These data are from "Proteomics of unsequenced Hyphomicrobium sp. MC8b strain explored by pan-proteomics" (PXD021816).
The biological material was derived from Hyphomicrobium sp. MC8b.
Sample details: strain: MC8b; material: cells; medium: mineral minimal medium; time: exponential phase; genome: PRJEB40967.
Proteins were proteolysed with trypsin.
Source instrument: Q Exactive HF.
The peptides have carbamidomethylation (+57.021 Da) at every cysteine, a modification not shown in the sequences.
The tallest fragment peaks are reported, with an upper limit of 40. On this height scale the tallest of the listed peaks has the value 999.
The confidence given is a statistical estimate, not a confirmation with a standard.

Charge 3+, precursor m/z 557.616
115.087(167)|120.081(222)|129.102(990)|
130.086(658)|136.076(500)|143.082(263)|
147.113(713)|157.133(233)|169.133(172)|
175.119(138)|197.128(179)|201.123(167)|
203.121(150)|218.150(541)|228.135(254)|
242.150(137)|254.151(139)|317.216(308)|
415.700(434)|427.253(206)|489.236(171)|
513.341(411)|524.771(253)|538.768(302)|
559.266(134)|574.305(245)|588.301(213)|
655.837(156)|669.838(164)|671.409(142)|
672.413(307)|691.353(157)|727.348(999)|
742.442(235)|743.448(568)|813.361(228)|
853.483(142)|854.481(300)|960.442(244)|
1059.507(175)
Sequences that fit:
#1 MVRGDRDFVVYDAK (prob. 99%)
Chemical formula: C73H115N21O22S | Calculated monoisotopic mass: 1669.8246 Da | Bond coverage: 8 of 13 | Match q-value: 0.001 | Neutral mass: 1669.826 Da | Stretches of unproven order: M1-D5, R6-D7
Ion assignments: 147.113: y1; 218.150: y2; 559.266: b5; 415.700: b7 2+; 489.236: b8 2+; 538.768: b9 2+; 588.301: b10 2+; 669.838: b11 2+; 727.348: b12 2+; 129.102: y1-H2O; 130.086: y1-NH3; 201.123: y2-NH3; 813.361: b7-NH3; 960.442: b8-NH3; 1059.507: b9-NH3; 203.121: a2; 120.081: imm F; 136.076: imm Y